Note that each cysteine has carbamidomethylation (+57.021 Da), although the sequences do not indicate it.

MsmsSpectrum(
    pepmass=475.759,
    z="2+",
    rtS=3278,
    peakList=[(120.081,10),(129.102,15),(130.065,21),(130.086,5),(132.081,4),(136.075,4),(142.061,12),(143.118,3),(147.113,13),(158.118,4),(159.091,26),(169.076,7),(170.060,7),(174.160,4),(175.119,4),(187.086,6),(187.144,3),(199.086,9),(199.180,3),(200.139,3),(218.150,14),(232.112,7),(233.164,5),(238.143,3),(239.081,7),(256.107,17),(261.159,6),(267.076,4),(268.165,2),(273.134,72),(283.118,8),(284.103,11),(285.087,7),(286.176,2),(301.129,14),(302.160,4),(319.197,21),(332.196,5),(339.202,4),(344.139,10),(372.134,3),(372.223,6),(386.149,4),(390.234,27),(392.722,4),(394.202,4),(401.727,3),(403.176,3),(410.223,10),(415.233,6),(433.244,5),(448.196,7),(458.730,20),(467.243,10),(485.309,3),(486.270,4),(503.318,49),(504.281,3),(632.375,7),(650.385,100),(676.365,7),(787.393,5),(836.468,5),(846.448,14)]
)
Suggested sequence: NWFLATAK, probability 99%
Modified residues: none | Chemical formula: C46H67N11O11 | Matched intensity: 66% | Cleavages seen: 7 of 7 | From protein: Glucose-6-phosphate isomerase (PGI1, P83780) | Position in protein: 231-238 | Observed mass: 949.503 Da | Residues the ladder does not order: none
Peak annotations: 147.113 y1+, 218.150 y2+, 319.197 y3+, 390.234 y4+, 503.318 y5+, 650.385 y6+, 836.468 y7+, 301.129 b2+, 448.196 b3+, 129.102 y1-H2O+, 130.086 y1-NH3+, 200.139 y2-H2O+, 372.223 y4-H2O+, 485.309 y5-H2O+, 632.375 y6-H2O+, 410.223 y7-NH3++, 283.118 b2-H2O+, 284.103 b2-NH3+, 273.134 a2+, 467.243 p-NH3++, 233.164 internal FL-CO, 261.159 internal FL, 268.165 internal LAT-H2O, 286.176 internal LAT, 332.196 internal FLA, 433.244 internal FLAT, 120.081 imm F, 159.091 imm W

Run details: Source organism: Candida albicans. Recorded for this sample: strain: SC5314; material: biofilm-derived extracellular vesicles; medium: RPMI 1640 with HEPES; time: 48 h biofilm growth. The digesting enzyme was trypsin. MS instrument: Q Exactive HF.